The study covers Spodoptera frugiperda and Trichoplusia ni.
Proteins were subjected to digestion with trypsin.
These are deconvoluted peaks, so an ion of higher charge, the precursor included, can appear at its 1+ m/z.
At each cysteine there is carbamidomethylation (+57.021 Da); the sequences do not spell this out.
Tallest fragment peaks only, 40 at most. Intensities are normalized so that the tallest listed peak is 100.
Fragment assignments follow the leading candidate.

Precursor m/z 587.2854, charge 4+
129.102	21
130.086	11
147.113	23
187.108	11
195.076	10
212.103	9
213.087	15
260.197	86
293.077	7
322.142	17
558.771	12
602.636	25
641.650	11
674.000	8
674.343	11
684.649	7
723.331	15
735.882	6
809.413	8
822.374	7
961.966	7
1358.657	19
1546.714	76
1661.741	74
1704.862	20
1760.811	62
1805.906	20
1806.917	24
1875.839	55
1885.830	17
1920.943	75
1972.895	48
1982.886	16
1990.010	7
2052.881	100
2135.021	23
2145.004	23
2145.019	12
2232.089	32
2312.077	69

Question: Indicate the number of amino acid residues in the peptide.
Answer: Number of residues: 20.

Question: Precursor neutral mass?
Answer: 2345.112 Da [(m/z − 1.00728) × 4].

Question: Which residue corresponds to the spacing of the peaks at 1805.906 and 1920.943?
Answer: It works out to 115.037, which fits aspartate (D) (residue mass 115.027).

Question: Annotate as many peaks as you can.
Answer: 129.102 [y1-H2O], 130.086 [y1-NH3], 147.113 [y1], 195.076 [b2-NH3], 212.103 [b2], 260.197 [y2], 602.636 [y15+++], 674.000 [y17+++], 735.882 [y12++], 809.413 [y13++], 1704.862 [y14], 1805.906 [y15], 1806.917 [y15 isotope], 1920.943 [y16], 2135.021 [y18], 2232.089 [y19]

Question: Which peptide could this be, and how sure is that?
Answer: NPDVDTSFLPDREREEADLK 99%

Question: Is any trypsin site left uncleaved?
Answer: 2, after R12 and R14.

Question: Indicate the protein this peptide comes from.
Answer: Protein FAM50 homolog (LOC118263846, A0A2H1WS75, Spodoptera frugiperda), residues 167 to 186 (not unique: other genes encoding it, 1).

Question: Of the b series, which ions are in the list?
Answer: b2.